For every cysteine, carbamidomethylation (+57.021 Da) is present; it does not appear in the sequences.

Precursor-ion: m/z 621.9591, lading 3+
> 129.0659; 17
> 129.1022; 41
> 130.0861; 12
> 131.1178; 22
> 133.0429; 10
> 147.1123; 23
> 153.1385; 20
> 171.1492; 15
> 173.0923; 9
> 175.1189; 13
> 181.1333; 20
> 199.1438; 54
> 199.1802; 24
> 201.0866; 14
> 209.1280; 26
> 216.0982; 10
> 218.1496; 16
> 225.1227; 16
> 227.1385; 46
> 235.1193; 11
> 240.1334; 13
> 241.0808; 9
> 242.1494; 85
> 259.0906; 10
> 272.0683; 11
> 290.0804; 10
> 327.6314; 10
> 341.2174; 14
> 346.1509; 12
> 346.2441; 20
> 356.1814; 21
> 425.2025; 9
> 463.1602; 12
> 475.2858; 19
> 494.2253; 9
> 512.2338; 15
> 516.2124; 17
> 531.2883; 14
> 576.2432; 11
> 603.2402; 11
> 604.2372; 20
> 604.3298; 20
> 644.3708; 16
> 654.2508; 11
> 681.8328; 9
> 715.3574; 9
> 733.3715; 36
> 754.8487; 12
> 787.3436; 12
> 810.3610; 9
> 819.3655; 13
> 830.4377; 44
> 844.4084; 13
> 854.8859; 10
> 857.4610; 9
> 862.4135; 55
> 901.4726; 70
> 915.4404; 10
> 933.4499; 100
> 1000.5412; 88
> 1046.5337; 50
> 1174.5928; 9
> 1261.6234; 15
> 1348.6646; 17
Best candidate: (ac)-IAECSSQLAEEEEKAK - probable
Modifications: acetylation on the N-terminus | Formula: C76H126N20O32S | Calculated mass: 1862.8568 Da | Explained intensity: 61% | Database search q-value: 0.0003 | Protein: Myosin-10 (Myh10, Q61879) | Organism: Mus musculus | Stretches of unproven order: none
Fragment assignments:
> 129.0659; 17 ?
> 129.1022; 41 y(1)-H2O
> 130.0861; 12 y(1)-NH3
> 131.1178; 22 ?
> 133.0429; 10 immonium C(cam)
> 147.1123; 23 y(1)
> 153.1385; 20 ?
> 171.1492; 15 ?
> 173.0923; 9 internal-AE-CO
> 175.1189; 13 ?
> 181.1333; 20 ?
> 199.1438; 54 a(2)
> 199.1802; 24 ?
> 201.0866; 14 internal-AE
> 209.1280; 26 b(2)-H2O
> 216.0982; 10 internal-SQ
> 218.1496; 16 y(2)
> 225.1227; 16 ?
> 227.1385; 46 b(2)
> 235.1193; 11 ?
> 240.1334; 13 ?
> 241.0808; 9 internal-EE-H2O
> 242.1494; 85 internal-QL
> 259.0906; 10 internal-EE
> 272.0683; 11 internal-EC-H2O
> 290.0804; 10 internal-EC
> 327.6314; 10 ?
> 341.2174; 14 ?
> 346.1509; 12 ?
> 346.2441; 20 y(3)
> 356.1814; 21 b(3)
> 425.2025; 9 ?
> 463.1602; 12 internal-CSSQ
> 475.2858; 19 y(4)
> 494.2253; 9 ?
> 512.2338; 15 ?
> 516.2124; 17 b(4)
> 531.2883; 14 ?
> 576.2432; 11 ?
> 603.2402; 11 b(5)
> 604.2372; 20 ?
> 604.3298; 20 y(5)
> 644.3708; 16 ?
> 654.2508; 11 ?
> 681.8328; 9 ?
> 715.3574; 9 y(6)-H2O
> 733.3715; 36 y(6)
> 754.8487; 12 y(13) 2+
> 787.3436; 12 ?
> 810.3610; 9 y(14)-H2O 2+
> 819.3655; 13 y(14) 2+
> 830.4377; 44 ?
> 844.4084; 13 y(7)-H2O
> 854.8859; 10 y(15) 2+
> 857.4610; 9 ?
> 862.4135; 55 y(7)
> 901.4726; 70 ?
> 915.4404; 10 y(8)-H2O
> 933.4499; 100 y(8)
> 1000.5412; 88 ?
> 1046.5337; 50 y(9)
> 1174.5928; 9 y(10)
> 1261.6234; 15 y(11)
> 1348.6646; 17 y(12)

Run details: Organism of origin: Mus musculus. Sample details: material: whole brain lysate immunoprecipitate; treatment: anti-Gαo IP, GTPγS; dose: 100 µM nucleotide; extract: gel plug in-gel tryptic digest. Peptides were produced with trypsin as the protease. Spectra from Q Exactive Plus, fragmentation method HCD.